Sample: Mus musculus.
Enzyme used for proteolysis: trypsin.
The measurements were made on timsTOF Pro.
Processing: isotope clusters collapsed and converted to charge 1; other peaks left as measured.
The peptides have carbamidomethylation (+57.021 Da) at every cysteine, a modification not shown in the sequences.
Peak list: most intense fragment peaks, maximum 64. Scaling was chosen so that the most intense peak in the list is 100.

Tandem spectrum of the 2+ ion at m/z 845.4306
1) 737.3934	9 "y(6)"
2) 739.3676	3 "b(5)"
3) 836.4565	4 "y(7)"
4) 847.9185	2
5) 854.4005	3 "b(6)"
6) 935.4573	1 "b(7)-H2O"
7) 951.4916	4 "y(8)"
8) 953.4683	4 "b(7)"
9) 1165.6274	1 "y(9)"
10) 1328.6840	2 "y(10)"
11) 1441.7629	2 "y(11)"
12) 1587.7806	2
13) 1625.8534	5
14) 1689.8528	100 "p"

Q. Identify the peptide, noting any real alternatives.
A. TM[+15.9949]IYK[+86.0368]DVPENLHK
Probability: 90%

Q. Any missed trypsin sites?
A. Zero missed sites.

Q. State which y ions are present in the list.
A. y6, y7, y8, y9, y10 and y11.

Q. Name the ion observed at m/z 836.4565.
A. m/z 836.4565 represents y(7), namely the last 7 residues (VPENLHK), charge 1+.

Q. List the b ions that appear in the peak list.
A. b5, b6 and b7.